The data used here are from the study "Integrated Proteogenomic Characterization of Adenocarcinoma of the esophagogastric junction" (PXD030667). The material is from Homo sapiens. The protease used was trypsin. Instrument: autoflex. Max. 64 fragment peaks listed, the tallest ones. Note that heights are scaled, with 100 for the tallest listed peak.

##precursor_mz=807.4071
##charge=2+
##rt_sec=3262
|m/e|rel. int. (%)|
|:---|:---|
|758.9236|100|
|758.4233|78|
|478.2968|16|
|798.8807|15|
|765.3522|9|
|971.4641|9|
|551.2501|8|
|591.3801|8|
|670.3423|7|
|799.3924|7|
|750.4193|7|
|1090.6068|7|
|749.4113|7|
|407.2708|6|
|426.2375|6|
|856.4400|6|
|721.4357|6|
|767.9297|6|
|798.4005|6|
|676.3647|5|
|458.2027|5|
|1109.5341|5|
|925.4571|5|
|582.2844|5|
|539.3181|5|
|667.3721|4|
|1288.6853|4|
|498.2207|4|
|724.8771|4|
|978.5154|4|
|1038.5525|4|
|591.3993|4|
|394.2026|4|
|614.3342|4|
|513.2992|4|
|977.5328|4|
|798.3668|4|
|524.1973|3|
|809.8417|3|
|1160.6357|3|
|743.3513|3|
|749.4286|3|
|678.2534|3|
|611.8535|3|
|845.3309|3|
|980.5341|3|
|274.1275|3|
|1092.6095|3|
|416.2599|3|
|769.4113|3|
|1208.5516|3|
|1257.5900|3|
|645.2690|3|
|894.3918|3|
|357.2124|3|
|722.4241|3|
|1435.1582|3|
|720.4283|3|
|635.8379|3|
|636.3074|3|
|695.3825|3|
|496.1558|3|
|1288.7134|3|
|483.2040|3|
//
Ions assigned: 407.2708 (y3); 478.2968 (y4); 591.3801 (y5); 720.4283 (y6); 977.5328 (y8); 1090.6068 (y9); 1257.5900 (y10); 743.3513 (y12^2); 357.2124 (b3); 765.3522 (b6); 894.3918 (b7); 1288.6853 (y11-98); 426.2375 (b4-98); 539.3181 (b5-98); 667.3721 (b6-98); 925.4571 (b8-98); 1038.5525 (b9-98); 758.4233 (p-98^2); 798.4005 (p-18^2); 798.8807 (p-17^2); 758.9236 (p-98^2 iso1)
Top hit: KVES[Phospho]LQEEIAFLK [very high, 99%]
Modifications: phosphorylation on S4
Formula: C70H117N16O25P
Calculated monoisotopic mass: 1612.8113 Da
Error: -7.2 ppm
Share of listed intensity explained: 62%
Bond coverage: 9 of 12
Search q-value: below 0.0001
Protein: Vimentin (VIM, P08670)
Protein positions: 223-235
Organism: Homo sapiens
Observed mass: 1612.800 Da
Residues whose order the peaks leave open: V2-E3, F11-K13